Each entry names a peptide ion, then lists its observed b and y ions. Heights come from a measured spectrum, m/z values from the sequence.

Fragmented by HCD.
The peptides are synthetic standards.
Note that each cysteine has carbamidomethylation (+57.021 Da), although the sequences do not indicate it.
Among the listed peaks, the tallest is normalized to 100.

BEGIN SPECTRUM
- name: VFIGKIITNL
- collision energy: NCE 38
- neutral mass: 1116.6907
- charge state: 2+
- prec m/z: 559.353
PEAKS
132.1019 16.0 <y1>; 246.1448 22.0 <y2>; 247.1441 100.0 <b2>; 347.1925 11.0 <y3>; 360.2282 8.0 <b3>
417.2496 7.0 <b4>; 460.2766 5.0 <y4>; 545.3446 9.0 <b5>; 573.3607 2.0 <y5>; 658.4286 20.0 <b6>
701.4556 3.0 <y6>; 758.4771 23.0 <y7>; 771.5127 5.0 <b7>; 871.5612 12.0 <y8>; 872.5604 6.0 <b8>
1018.6295 2.0 <y9>
END SPECTRUM

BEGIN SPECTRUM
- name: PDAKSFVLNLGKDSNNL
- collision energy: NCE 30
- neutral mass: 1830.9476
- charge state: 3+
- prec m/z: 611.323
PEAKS
132.1019 71.0 <y1>; 213.0870 52.0 <b2>; 246.1448 15.0 <y2>; 284.1241 27.0 <b3>; 323.6634 8.0 <b6(2+)>
360.1878 5.0 <y3>; 373.1976 24.0 <b7(2+)>; 412.2191 25.0 <b4>; 429.7396 20.0 <b8(2+)>; 486.7611 25.0 <b9(2+)>
487.7487 4.0 <y9(2+)>; 499.2511 10.0 <b5>; 543.3031 10.0 <b10(2+)>; 571.8138 4.0 <b11(2+)>; 646.3195 17.0 <b6>
690.3417 10.0 <y6>; 693.3748 11.0 <b13(2+)>; 736.8908 16.0 <b14(2+)>; 745.3879 71.0 <b7>; 747.3632 100.0 <y7>
793.9123 38.0 <b15(2+)>; 810.4412 5.0 <y15(2+)>; 850.9338 27.0 <b16(2+)>; 858.4720 39.0 <b8>; 860.4472 36.0 <y8>
972.5149 30.0 <b9>; 974.4902 33.0 <y9>; 1085.5990 7.0 <b10>; 1087.5742 10.0 <y10>
END SPECTRUM

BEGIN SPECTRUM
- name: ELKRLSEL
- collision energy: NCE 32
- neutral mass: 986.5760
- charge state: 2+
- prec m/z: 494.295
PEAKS
132.1019 65.7 <y1>; 243.1339 82.9 <b2>; 348.1765 8.6 <y3>; 364.2267 11.4 <b6(2+)>; 371.2289 8.6 <b3>
373.2320 20.0 <y6(2+)>; 428.7480 88.6 <b7(2+)>; 429.7740 37.1 <y7(2+)>; 527.3300 8.6 <b4>; 617.3617 48.6 <y5>
727.4461 28.6 <b6>; 745.4567 100.0 <y6>; 856.4887 45.7 <b7>; 858.5407 14.3 <y7>
END SPECTRUM

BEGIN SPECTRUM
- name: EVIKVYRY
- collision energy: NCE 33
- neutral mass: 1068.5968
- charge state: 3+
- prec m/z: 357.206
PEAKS
182.0812 3.0 <y1>; 338.1823 32.0 <y2>; 364.7081 20.0 <y5(2+)>; 421.2502 3.0 <y6(2+)>; 501.2456 65.0 <y3>
600.3140 100.0 <y4>; 728.4090 24.0 <y5>
END SPECTRUM

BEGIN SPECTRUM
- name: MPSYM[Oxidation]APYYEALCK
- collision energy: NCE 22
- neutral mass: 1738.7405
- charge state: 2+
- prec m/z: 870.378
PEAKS
147.1128 7.0 <y1>; 229.1005 12.0 <b2>; 307.1435 31.0 <y2>; 316.1326 9.0 <b3>; 420.2275 10.0 <y3>
479.1959 17.0 <b4>; 491.2646 13.0 <y4>; 620.3073 10.0 <y5>; 626.2313 27.0 <b5>; 631.2832 8.0 <y10(2+)>
697.2684 44.0 <b6>; 712.8149 3.0 <y11(2+)>; 756.3309 31.0 <y12(2+)>; 783.3705 4.0 <y6>; 804.8573 100.0 <y13(2+)>
946.4339 3.0 <y7>; 957.3845 4.0 <b8>; 1043.4867 73.0 <y8>; 1114.5238 42.0 <y9>; 1120.4479 5.0 <b9>
1249.4904 8.0 <b10>; 1261.5592 28.0 <y10>; 1424.6224 4.0 <y11>; 1433.6116 11.0 <b12>; 1511.6545 13.0 <y12>
END SPECTRUM

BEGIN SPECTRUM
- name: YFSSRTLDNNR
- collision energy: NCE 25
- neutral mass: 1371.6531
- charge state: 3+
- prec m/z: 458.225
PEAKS
311.1390 4.0 <b2>; 403.2048 4.0 <y3>; 488.2520 4.0 <y8(2+)>; 518.2318 2.0 <y4>; 531.7679 100.0 <y9(2+)>
605.3022 43.0 <y10(2+)>
END SPECTRUM

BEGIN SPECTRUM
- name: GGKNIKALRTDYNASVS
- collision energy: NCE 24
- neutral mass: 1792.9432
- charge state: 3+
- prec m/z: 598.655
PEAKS
106.0499 23.5 <y1>; 205.1183 24.7 <y2>; 292.1503 2.4 <y3>; 470.2722 1.2 <b5>; 577.8356 2.4 <b11(2+)>
659.3673 2.4 <b12(2+)>; 716.3888 9.4 <b13(2+)>; 751.9073 30.6 <b14(2+)>; 795.4233 100.0 <b15(2+)>; 844.9576 32.9 <b16(2+)>
END SPECTRUM

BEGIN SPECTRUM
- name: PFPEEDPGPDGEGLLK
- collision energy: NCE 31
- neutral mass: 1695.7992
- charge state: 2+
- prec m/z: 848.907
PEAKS
147.1128 12.0 <y1>; 245.1284 17.0 <b2>; 260.1969 6.0 <y2>; 430.3024 6.0 <y4>; 491.7638 5.0 <y10(2+)>
600.2664 2.0 <b5>; 616.3665 17.0 <y6>; 715.2933 5.0 <b6>; 726.8463 37.0 <y14(2+)>; 731.3934 3.0 <y7>
800.3805 10.0 <y15(2+)>; 828.4462 10.0 <y8>; 885.4677 8.0 <y9>; 982.5204 100.0 <y10>; 1097.5474 13.0 <y11>
1226.5900 11.0 <y12>; 1355.6326 5.0 <y13>; 1452.6853 18.0 <y14>
END SPECTRUM

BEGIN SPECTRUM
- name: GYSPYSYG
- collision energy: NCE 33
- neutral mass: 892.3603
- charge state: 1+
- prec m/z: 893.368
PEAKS
221.0921 25.0 <b2>; 239.1026 22.0 <y2>; 308.1241 35.0 <b3>; 326.1347 23.0 <y3>; 405.1768 15.0 <b4>
489.1980 17.0 <y4>; 568.2402 31.0 <b5>; 586.2507 100.0 <y5>; 655.2722 16.0 <b6>; 673.2828 15.0 <y6>
818.3356 4.0 <b7>
END SPECTRUM

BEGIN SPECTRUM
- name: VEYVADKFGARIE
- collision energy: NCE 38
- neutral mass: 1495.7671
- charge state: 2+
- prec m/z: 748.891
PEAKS
148.0604 3.0 <y1>; 229.1183 100.0 <b2>; 261.1445 3.0 <y2>; 392.1816 41.0 <b3>; 410.7374 4.0 <y7(2+)>
417.2456 4.0 <y3>; 468.2509 3.0 <y8(2+)>; 488.2827 4.0 <y4>; 491.2500 3.0 <b4>; 503.7694 8.0 <y9(2+)>
545.3042 31.0 <y5>; 553.3036 7.0 <y10(2+)>; 634.8353 7.0 <y11(2+)>; 675.3643 4.0 <b12(2+)>; 692.3726 44.0 <y6>
699.3566 3.0 <y12(2+)>; 820.4676 62.0 <y7>; 935.4945 31.0 <y8>; 1006.5316 68.0 <y9>; 1105.6000 25.0 <y10>
1268.6633 19.0 <y11>; 1397.7059 3.0 <y12>
END SPECTRUM

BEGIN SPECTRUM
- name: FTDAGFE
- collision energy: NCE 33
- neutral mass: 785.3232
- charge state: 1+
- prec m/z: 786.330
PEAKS
148.0604 19.0 <y1>; 249.1234 34.0 <b2>; 295.1288 46.0 <y2>; 352.1503 12.0 <y3>; 364.1503 100.0 <b3>
423.1874 8.0 <y4>; 435.1874 13.0 <b4>; 492.2089 30.0 <b5>; 639.2620 6.0 <y6>
END SPECTRUM

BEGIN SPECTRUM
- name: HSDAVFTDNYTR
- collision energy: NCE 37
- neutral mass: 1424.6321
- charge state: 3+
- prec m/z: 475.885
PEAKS
175.1190 74.0 <y1>; 225.0982 33.0 <b2>; 276.1666 26.0 <y2>; 340.1252 46.0 <b3>; 411.1623 100.0 <b4>
439.2299 28.0 <y3>; 510.2307 95.0 <b5>; 553.2729 79.0 <y4>; 657.2991 15.0 <b6>; 668.2998 43.0 <y5>
769.3475 51.0 <y6>; 916.4159 12.0 <y7>
END SPECTRUM

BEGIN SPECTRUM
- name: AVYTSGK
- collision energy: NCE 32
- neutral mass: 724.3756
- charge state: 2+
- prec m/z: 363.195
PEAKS
147.1128 36.0 <y1>; 171.1128 26.0 <b2>; 204.1343 48.0 <y2>; 278.1423 1.0 <y5(2+)>; 291.1663 100.0 <y3>
392.2140 62.0 <y4>; 555.2773 86.0 <y5>; 654.3457 7.0 <y6>
END SPECTRUM

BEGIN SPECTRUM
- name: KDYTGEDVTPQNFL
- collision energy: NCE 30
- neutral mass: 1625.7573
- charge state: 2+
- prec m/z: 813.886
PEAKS
132.1019 3.0 <y1>; 244.1292 9.0 <b2>; 279.1703 33.0 <y2>; 393.2133 9.0 <y3>; 407.1925 10.0 <b3>
505.2273 6.0 <b9(2+)>; 508.2402 9.0 <b4>; 521.2719 3.0 <y4>; 553.7537 3.0 <b10(2+)>; 565.2617 3.0 <b5>
617.7830 3.0 <b11(2+)>; 618.3246 69.0 <y5>; 674.8044 10.0 <b12(2+)>; 694.3043 17.0 <b6>; 719.3723 15.0 <y6>
748.3386 15.0 <b13(2+)>; 809.3312 19.0 <b7>; 908.3996 34.0 <b8>; 1009.4473 100.0 <b9>; 1106.5000 2.0 <b10>
1234.5586 19.0 <b11>; 1348.6016 14.0 <b12>
END SPECTRUM